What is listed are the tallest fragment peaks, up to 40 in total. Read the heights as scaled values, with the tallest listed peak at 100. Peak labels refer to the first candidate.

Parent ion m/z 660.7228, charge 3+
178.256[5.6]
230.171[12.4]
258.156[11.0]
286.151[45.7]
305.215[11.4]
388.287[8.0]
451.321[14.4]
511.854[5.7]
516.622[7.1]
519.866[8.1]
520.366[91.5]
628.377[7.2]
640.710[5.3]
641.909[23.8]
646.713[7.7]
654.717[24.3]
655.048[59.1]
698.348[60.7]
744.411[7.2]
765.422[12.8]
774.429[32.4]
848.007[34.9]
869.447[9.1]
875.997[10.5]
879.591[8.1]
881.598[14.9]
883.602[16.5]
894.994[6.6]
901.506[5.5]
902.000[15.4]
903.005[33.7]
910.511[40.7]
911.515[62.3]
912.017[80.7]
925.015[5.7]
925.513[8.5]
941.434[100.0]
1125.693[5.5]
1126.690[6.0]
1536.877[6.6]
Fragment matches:
y1 +K[+304.2071] 451.321
y3++ +K[+304.2071]R 520.366
y5++ +QD 641.909
y9++ 848.007
b2 +[+42.0106]-SR 286.151
b6 698.348
b8 +QD 941.434
b10++ +K[+304.2071]R 765.422
y3-NH3++ 511.854
a2 258.156
prec-H2O+++ 654.717
prec-NH3+++ 655.048
intact tag 305.215
Suggested sequence: [+42.0106]-SRPLSDQDK[+304.2071]RK[+304.2071]
Match confidence: 90%
PTMs: acetylation on the N-terminus, a TMTpro tag on K9 and a TMTpro tag on K11
Theoretical neutral mass: 1979.1409 Da
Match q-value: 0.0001
Measured neutral mass: 1979.147 Da
Stretches of unproven order: S1-R2, P3-D6, Q7-D8, K9-R10

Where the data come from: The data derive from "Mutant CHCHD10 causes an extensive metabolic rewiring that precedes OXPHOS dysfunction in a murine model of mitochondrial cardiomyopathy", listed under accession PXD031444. Species: Mus musculus. Experimental condition: material: heart. Protease for the digest: trypsin. Instrument and fragmentation method: Orbitrap Fusion Lumos, HCD.